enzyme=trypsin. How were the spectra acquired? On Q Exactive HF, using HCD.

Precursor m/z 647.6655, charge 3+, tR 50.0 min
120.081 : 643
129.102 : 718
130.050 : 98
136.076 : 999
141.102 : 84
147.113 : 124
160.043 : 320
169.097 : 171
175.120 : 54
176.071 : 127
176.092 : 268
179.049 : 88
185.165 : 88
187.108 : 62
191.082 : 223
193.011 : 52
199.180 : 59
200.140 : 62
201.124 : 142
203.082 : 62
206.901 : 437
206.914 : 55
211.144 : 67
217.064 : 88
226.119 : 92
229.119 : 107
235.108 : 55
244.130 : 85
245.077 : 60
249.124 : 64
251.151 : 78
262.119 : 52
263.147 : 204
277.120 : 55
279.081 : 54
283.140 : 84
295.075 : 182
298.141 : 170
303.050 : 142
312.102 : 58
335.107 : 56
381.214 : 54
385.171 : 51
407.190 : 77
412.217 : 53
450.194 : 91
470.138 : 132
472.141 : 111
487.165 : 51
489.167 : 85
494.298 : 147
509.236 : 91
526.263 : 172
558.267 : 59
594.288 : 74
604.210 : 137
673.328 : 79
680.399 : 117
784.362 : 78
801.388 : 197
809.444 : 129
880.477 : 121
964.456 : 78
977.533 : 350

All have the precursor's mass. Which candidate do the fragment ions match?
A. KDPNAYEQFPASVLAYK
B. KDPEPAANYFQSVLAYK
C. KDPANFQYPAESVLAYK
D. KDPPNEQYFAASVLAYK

The answer is C. Matched b and y ions per candidate: 6 for A, 5 for B, 13 for C and 5 for D.

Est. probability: 0.99
Labelled peaks:
imm(Y): 136.076
y1-H2O: 129.102
imm(F): 120.081
y9: 977.533
b7: 801.388
b5: 526.263
internal PAE: 298.141
y4: 494.298
y7: 809.444
y1: 147.113
y8: 880.477
y6: 680.399
b2-H2O: 226.119
b5-NH3: 509.236
b2: 244.130
internal PAN: 283.140
b6: 673.328
b7-NH3: 784.362
b8: 964.456
b10-NH3++: 558.267
y3: 381.214
b4: 412.217
internal PAES: 385.171